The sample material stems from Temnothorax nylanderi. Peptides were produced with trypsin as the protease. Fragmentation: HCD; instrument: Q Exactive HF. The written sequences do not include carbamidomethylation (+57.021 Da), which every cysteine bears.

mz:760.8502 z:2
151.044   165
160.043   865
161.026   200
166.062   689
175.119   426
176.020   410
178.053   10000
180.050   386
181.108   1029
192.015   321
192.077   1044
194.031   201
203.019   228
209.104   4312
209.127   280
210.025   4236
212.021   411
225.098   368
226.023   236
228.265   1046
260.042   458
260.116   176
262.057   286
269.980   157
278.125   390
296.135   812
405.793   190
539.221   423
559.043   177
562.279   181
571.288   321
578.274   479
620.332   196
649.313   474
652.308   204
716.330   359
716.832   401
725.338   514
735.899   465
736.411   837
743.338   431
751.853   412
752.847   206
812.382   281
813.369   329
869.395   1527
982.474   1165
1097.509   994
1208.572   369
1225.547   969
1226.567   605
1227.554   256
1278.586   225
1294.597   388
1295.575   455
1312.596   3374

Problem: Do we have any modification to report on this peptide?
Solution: Nope.

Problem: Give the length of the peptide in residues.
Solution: 14 residues.

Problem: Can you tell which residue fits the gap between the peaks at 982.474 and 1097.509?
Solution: The distance between the peaks is 115.035, which fits the residue mass of aspartate (D), 115.027.

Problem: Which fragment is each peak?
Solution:
175.119 y1+
578.274 y5+
649.313 y6+
812.382 y7+
869.395 y8+
982.474 y9+
1097.509 y10+
1225.547 y11+
1312.596 y12+
725.338 y13++
209.104 b2+
296.135 b3+
539.221 b5+
652.308 b6+
1294.597 y12-H2O+
1295.575 y12-NH3+
716.330 y13-H2O++
278.125 b3-H2O+
181.108 a2+
751.853 prec-H2O++
225.098 int HS
716.832 y13-H2O++ 13C

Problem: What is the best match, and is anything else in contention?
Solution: AHSQDLGYAGSCVR
Estimated confidence: confident
Competing matches: none found

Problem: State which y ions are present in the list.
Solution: y1, y5, y6, y7, y8, y9, y10, y11, y12 and y13.

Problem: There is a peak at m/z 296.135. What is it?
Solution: The ion b3+ gives the peak at m/z 296.135; it corresponds to the first 3 residues (AHS), charge 1+.

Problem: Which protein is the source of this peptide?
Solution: Collagen alpha-1(IV) chain (LOC112465750, A0A6J1R8U7, Temnothorax curvispinosus), residues 1803 to 1816; it is shared, with other genes numbering 1.

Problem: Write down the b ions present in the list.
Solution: b2, b3, b5 and b6.